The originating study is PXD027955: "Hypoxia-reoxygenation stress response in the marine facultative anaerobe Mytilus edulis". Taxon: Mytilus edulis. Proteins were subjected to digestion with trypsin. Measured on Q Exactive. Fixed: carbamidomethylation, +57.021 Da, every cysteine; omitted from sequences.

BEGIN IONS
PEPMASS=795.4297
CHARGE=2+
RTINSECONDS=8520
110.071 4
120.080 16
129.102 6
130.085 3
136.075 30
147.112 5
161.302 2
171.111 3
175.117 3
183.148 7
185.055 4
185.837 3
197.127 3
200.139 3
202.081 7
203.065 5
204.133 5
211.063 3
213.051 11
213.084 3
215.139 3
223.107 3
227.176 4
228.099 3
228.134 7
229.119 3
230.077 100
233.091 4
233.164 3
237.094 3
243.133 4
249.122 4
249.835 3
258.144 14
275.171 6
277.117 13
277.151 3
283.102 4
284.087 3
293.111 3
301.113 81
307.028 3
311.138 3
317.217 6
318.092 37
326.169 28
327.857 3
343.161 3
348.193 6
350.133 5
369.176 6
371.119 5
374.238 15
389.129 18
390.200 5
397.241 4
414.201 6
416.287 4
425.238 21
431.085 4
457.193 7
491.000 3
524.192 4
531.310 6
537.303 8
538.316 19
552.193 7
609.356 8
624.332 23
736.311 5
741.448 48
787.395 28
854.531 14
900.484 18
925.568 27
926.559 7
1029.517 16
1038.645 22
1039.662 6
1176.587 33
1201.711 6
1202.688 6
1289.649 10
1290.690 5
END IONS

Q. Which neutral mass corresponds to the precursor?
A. Neutral mass: 1588.845 Da; formula: (m/z − 1.00728) × 2.

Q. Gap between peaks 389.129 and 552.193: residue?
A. Gap: 163.064 | Match: tyrosine (Y) | Residue mass: 163.063

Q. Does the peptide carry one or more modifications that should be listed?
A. The answer is no.

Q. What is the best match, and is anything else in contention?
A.
- SDDAYLALPIDVLGK (fairly high)

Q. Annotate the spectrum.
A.
147.11,y1 +K
204.13,y2 +G
317.22,y3 +L
416.29,y4 +V
531.31,y5 +D
741.45,y7 +PI
854.53,y8 +L
925.57,y9 +A
1038.65,y10 +L
1201.71,y11 +Y
203.07,b2 +SD
318.09,b3 +D
389.13,b4 +A
552.19,b5 +Y
736.31,b7 +LA
129.10,y1-H2O
130.09,y1-NH3
185.06,b2-H2O
371.12,b4-H2O
524.19,a5
326.17,int. PID
348.19,int. AYL
350.13,int. DAY
425.24,int. PIDV
136.08,immonium Y
Another precursor seems to contribute: DNALFELYSYVQK, charge 2, m/z 795.39; its peaks: b2 230.08, y2 275.17, b3 301.11, y3 374.24, y4 537.30, y5 624.33, y6 787.40, y7 900.48, y8 1029.52, y9 1176.59